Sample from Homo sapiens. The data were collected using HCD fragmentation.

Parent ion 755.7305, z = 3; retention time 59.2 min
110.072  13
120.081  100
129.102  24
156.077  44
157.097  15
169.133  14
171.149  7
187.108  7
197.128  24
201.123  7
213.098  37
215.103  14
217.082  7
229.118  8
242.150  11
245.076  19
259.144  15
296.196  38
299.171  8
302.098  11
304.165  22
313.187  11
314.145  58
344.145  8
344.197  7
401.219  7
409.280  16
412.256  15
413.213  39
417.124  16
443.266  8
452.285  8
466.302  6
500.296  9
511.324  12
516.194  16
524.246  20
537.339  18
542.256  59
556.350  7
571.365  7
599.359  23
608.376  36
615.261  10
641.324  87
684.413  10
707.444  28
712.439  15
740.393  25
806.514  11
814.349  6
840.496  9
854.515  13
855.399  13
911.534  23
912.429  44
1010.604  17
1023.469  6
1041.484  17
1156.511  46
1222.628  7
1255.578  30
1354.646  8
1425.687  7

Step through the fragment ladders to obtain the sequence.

Precursor (3+) at m/z 755.7305: neutral mass 2264.170 Da.

From a start of water plus a proton (19.018), the y ions read from the C-terminal end:
y1 156.077: +137.059 = H
y2 213.098: +57.021 = G
y3 314.145: +101.047 = T
y4 413.213: +99.068 = V
y5 542.256: +129.043 = E
y6 641.324: +99.068 = V
y7 740.393: +99.069 = V
y? 1041.484: +301.091 = maybe D + W; order not shown
y? 1156.511: +115.027 = D
y? 1255.578: +99.067 = V
y? 1354.646: +99.068 = V
y? 1425.687: +71.041 = A
Difference between MH+ and the last y ion: 839.49 = a gap that this step does not resolve

The b-ion series, read from the N-terminus, with a start of 1.007 (one proton):
b? 157.097: +156.090 = maybe R, or G + V; order not shown
b? 304.165: +147.068 = F
b? 401.219: +97.054 = P
b? 599.359: +198.140 = perhaps V + V
b? 712.439: +113.080 = L/I
b? 840.496: +128.057 = Q
b? 911.534: +71.038 = A
b? 1010.604: +99.070 = V

The steps fix (156.090 Da)FP(198.140 Da)LQAVVD(301.091 Da)VVEVTGH, where a mass stands for residues that they leave open. L = Leu or Ile.

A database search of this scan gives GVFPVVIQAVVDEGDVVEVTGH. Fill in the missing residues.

156.090 Da is GV, whose residues add up to 156.090.
198.140 Da is VV, whose residues add up to 198.137.
301.091 Da is EGD, whose residues add up to 301.091.
Total: 2264.169 Da calculated, 2264.170 Da from the precursor.

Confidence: 99%
Fragment annotation: 110.072 imm(H) | 120.081 imm(F) | 129.102 a2 | 156.077 y1 | 157.097 b2 | 169.133 int PV-CO | 187.108 int VD-CO | 197.128 int PV | 201.123 int VT | 213.098 y2 | 215.103 int VD | 217.082 int DE-CO | 229.118 int VE | 242.150 int IQ | 245.076 int DE | 296.196 int PVV | 299.171 int QAV | 302.098 int DEG | 304.165 b3 | 313.187 int IQA | 314.145 y3 | 344.145 int VDE | 344.197 int VFP | 401.219 b4 | 409.280 int PVVI | 412.256 int VIQA | 413.213 y4 | 417.124 int DEGD | 443.266 int VFPV | 524.246 y5-H2O | 537.339 int PVVIQ | 542.256 y5 | 599.359 b6 | 608.376 int PVVIQA | 641.324 y6 | 712.439 b7 | 740.393 y7 | 840.496 b8 | 911.534 b9 | 1010.604 b10 | 1023.469 y10-H2O | 1041.484 y10 | 1156.511 y11 | 1255.578 y12 | 1354.646 y13 | 1425.687 y14